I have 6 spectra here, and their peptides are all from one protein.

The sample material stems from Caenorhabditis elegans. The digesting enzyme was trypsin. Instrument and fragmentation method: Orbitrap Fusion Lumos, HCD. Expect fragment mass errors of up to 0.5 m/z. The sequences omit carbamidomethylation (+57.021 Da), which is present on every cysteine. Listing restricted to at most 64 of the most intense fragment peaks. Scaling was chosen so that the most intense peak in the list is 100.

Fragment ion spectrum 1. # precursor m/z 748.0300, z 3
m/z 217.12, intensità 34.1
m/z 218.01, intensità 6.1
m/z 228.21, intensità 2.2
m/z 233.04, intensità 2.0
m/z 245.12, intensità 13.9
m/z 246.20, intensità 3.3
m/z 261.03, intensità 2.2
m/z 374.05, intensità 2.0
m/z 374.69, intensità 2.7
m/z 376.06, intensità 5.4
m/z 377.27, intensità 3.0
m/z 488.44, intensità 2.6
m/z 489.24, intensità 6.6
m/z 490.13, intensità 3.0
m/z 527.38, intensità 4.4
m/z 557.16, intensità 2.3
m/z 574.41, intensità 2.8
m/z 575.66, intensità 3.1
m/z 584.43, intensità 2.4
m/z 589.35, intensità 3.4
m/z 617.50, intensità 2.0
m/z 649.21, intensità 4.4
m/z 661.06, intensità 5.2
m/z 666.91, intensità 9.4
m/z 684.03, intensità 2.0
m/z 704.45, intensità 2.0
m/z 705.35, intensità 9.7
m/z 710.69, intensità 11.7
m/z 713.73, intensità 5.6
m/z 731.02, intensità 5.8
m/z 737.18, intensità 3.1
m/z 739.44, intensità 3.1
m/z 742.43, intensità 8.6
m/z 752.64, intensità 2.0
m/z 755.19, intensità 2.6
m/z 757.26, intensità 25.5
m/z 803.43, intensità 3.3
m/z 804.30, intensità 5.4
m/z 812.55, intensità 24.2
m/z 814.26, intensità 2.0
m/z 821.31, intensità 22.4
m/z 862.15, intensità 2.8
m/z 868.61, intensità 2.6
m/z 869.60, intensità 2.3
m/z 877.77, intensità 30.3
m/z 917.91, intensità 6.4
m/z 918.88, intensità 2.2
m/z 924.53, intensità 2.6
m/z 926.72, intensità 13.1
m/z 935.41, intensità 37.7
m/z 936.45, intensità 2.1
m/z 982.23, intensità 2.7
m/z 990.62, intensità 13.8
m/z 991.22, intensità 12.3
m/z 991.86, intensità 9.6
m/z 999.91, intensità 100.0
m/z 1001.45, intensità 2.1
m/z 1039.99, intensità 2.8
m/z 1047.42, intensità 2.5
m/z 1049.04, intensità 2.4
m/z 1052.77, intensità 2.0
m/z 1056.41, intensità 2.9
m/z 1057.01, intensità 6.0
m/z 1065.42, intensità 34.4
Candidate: LMEDLQSEEDKGNHQNKVK
Confidence: 0.99
Peak annotations: 488.44 y4; 924.53 y8; 1052.77 y9; 757.26 y13²⁺; 821.31 y14²⁺; 999.91 y17²⁺; 666.91 y17³⁺; 1065.42 y18²⁺; 710.69 y18³⁺; 245.12 b2; 489.24 b4; 217.12 a2; 877.77 y15²⁺ or b15²⁺; 742.43 parent-H2O³⁺

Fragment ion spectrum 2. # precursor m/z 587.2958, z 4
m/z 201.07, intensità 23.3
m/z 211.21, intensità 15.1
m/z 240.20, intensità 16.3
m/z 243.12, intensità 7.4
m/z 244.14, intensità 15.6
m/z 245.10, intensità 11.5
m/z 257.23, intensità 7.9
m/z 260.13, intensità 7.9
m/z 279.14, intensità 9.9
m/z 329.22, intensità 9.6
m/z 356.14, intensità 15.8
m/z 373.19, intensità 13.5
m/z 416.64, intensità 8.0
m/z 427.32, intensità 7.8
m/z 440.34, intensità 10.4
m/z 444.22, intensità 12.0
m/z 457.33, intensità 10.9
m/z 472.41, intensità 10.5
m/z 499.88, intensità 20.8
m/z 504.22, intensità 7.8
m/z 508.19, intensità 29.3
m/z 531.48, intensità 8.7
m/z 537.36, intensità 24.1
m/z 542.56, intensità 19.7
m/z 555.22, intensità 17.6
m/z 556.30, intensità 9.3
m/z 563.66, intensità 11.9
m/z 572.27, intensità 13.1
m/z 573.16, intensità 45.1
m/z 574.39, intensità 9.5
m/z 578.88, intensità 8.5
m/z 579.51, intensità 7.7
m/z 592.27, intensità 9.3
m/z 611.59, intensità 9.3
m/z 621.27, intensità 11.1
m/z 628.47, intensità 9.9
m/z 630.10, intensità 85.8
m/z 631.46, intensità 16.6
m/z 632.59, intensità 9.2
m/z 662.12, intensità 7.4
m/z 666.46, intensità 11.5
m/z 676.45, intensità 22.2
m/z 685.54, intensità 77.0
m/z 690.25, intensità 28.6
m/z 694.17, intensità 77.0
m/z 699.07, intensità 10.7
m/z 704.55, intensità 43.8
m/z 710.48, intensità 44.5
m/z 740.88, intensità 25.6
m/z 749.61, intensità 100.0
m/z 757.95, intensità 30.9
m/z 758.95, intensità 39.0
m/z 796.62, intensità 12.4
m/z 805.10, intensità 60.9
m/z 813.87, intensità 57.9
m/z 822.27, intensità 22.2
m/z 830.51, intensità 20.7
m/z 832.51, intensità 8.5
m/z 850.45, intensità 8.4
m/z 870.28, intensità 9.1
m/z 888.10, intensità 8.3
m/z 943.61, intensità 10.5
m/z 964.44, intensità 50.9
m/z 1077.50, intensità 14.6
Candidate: SLQDEMQQQDEAIAKLNKEK
Confidence: 0.99
Peak annotations: 260.13 y4²⁺; 631.46 y5; 830.51 y7; 943.61 y8; 472.41 y8²⁺; 572.27 y10²⁺; 630.10 y11²⁺; 694.17 y12²⁺; 757.95 y13²⁺; 822.27 y14²⁺; 592.27 y15³⁺; 201.07 b2; 329.22 b3; 444.22 b4; 573.16 b5; 832.51 b7; 758.95 b13²⁺; 427.32 b4-NH3; 555.22 b5-H2O

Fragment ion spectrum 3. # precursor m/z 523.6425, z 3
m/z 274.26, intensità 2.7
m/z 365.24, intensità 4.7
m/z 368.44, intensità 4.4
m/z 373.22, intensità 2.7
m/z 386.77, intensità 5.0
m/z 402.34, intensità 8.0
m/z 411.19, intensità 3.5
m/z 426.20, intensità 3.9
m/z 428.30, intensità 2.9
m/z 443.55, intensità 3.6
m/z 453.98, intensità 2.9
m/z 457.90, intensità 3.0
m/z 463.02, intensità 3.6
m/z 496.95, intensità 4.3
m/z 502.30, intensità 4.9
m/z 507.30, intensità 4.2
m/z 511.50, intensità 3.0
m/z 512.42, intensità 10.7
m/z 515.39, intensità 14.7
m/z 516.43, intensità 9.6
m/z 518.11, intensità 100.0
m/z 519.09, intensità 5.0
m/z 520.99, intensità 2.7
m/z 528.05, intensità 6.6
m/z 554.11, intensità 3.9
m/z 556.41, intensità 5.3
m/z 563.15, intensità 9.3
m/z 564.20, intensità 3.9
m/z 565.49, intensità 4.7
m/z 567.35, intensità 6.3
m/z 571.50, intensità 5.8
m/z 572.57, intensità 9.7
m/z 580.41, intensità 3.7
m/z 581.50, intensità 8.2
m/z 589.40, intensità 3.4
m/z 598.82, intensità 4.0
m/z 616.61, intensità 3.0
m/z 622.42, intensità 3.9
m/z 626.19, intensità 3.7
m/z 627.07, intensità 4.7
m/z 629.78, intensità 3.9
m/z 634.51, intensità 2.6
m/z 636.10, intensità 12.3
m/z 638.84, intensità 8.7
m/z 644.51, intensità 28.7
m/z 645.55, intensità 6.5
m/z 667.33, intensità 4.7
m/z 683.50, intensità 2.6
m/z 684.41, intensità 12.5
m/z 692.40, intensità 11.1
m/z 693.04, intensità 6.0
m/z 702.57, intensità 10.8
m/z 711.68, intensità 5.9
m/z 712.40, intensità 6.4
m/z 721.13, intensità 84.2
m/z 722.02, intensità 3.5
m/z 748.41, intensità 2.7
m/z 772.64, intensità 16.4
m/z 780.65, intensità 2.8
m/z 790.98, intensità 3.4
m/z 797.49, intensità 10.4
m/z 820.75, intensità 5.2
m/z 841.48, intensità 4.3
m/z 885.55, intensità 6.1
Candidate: KGLEQQLKEIQVR
Confidence: 0.99
Peak annotations: 274.26 y2; 402.34 y3; 515.39 y4; 644.51 y5; 772.64 y6; 386.77 y6²⁺; 885.55 y7; 636.10 y10²⁺; 692.40 y11²⁺; 721.13 y12²⁺; 428.30 b4; 556.41 b5; 684.41 b6; 797.49 b7; 645.55 y5 13C

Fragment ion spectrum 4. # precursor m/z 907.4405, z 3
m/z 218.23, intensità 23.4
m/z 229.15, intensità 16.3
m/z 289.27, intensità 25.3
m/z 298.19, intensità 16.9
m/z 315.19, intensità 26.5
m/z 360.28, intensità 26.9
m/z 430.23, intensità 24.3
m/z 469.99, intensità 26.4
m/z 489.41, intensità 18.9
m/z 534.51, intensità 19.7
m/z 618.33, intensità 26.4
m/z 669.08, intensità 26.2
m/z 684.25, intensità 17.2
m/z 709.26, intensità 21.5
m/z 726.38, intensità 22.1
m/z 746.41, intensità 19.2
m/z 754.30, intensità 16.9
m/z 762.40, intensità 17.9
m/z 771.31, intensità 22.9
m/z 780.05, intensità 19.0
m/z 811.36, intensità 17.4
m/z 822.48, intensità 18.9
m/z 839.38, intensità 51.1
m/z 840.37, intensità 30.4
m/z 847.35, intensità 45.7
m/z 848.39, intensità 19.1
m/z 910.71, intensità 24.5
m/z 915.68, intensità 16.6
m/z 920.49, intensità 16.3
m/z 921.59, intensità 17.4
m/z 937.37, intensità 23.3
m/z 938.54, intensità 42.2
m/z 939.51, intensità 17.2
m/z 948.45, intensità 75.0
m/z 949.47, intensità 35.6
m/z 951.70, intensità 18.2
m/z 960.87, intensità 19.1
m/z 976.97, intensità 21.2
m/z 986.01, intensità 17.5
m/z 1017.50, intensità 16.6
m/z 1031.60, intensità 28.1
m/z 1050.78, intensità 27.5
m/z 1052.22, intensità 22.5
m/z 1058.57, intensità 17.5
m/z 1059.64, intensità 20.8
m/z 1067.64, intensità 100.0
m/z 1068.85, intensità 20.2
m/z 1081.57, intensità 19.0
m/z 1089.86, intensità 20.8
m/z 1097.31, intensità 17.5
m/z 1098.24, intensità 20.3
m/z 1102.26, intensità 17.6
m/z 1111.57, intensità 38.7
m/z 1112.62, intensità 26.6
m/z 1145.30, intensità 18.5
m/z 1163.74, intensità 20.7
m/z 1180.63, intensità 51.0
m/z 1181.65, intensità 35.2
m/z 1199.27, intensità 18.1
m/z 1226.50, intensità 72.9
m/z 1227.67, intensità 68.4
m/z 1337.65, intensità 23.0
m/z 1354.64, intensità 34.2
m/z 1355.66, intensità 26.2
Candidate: (pyro)-QSKGNDLLVEIWQDYTTQEEAAAK
Confidence: 0.99
Peak annotations: 218.23 y2; 289.27 y3; 360.28 y4; 489.41 y5; 618.33 y6; 746.41 y7; 847.35 y8; 948.45 y9; 1111.57 y10; 1226.50 y11; 1354.64 y12; 726.38 b7; 839.38 b8; 938.54 b9; 469.99 b9²⁺; 1067.64 b10; 534.51 b10²⁺; 1180.63 b11; 937.37 b16²⁺; 1052.22 b18²⁺; 1337.65 y12-NH3; 920.49 b9-H2O; 840.37 b8 13C; 848.39 y8 13C; 939.51 b9 13C; 949.47 y9 13C; 1112.62 y10 13C; 1181.65 b11 13C; 1227.67 y11 13C; 1355.66 y12 13C

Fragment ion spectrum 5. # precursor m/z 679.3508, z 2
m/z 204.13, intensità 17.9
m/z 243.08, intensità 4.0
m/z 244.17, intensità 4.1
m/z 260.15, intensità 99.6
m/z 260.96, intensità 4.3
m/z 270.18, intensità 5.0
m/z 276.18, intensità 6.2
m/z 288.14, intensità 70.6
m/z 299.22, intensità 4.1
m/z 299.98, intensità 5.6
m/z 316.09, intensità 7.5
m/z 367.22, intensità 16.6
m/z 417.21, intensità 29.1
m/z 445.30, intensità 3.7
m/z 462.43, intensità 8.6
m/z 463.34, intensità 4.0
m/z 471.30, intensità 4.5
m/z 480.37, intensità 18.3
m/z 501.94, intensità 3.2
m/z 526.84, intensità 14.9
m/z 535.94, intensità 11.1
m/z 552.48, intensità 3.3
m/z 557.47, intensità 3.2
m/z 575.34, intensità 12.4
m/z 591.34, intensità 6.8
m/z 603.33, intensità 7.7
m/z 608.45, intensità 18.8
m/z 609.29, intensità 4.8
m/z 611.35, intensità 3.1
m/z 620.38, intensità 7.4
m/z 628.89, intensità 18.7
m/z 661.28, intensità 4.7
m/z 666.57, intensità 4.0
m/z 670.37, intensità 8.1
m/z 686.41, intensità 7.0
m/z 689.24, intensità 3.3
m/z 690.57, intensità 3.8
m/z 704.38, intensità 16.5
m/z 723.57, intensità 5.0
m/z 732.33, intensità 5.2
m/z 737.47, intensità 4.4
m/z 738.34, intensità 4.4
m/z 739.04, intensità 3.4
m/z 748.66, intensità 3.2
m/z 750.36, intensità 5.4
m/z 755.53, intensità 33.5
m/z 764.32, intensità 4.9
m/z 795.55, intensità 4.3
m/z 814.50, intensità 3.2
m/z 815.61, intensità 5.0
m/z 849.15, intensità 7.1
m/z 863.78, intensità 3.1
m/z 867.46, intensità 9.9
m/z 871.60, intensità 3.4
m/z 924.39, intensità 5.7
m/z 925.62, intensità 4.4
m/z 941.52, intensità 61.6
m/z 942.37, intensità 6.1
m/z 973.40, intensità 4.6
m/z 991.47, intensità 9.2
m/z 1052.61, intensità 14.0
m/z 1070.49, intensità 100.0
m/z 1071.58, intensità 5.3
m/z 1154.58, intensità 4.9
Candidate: TWEWFKLYGK
Confidence: 0.99
Peak annotations: 204.13 y2; 367.22 y3; 480.37 y4; 608.45 y5; 755.53 y6; 941.52 y7; 471.30 y7²⁺; 1070.49 y8; 535.94 y8²⁺; 628.89 y9²⁺; 288.14 b2; 417.21 b3; 603.33 b4; 750.36 b5; 991.47 b7; 1154.58 b8; 462.43 y4-H2O; 591.34 y5-NH3; 737.47 y6-H2O; 738.34 y6-NH3; 1052.61 y8-H2O; 526.84 y8-H2O²⁺; 270.18 b2-H2O; 732.33 b5-H2O; 973.40 b7-H2O; 260.15 a2; 575.34 a4; 670.37 parent-H2O²⁺; 609.29 y5 13C; 942.37 y7 13C; 1071.58 y8 13C

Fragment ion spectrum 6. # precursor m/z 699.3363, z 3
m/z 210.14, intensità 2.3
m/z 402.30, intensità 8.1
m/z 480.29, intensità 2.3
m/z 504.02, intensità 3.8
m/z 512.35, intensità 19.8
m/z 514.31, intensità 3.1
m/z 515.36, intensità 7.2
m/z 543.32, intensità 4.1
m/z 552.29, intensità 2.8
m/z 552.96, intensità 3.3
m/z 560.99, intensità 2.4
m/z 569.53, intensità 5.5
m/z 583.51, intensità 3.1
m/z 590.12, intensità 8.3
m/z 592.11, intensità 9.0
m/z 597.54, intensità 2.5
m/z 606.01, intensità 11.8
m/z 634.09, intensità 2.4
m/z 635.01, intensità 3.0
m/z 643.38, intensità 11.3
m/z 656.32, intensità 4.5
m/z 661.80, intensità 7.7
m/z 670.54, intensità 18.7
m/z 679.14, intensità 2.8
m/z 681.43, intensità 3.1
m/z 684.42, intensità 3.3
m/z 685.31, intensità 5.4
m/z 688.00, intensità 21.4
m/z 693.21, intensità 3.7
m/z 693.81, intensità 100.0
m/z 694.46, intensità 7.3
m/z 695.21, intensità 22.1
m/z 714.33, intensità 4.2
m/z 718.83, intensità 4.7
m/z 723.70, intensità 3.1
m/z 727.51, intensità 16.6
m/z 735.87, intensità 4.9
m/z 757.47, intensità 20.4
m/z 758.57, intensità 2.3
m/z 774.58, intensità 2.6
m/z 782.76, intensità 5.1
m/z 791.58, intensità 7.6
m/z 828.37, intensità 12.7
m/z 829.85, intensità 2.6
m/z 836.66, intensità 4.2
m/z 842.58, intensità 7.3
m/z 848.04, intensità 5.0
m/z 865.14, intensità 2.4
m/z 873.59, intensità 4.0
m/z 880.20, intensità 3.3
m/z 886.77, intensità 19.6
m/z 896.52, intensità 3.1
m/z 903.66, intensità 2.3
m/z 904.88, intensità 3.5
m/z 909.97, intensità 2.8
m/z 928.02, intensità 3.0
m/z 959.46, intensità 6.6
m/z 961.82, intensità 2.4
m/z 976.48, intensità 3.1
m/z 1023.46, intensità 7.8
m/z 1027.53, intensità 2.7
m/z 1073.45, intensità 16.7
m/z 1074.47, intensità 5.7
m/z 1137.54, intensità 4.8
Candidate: RDLEEANMNHENQLGGLR
Confidence: 0.99
Peak annotations: 402.30 y4; 515.36 y5; 757.47 y7; 512.35 y9²⁺; 1137.54 y10; 635.01 y11²⁺; 514.31 b4; 714.33 b6; 828.37 b7; 959.46 b8; 1073.45 b9; 606.01 b10²⁺; 670.54 b11²⁺; 643.38 y6 or b5; 727.51 y13²⁺ or b12²⁺; 693.81 parent-H2O³⁺; 758.57 y7 13C; 1074.47 b9 13C

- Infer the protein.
  Myosin-4 (unc-54, P02566).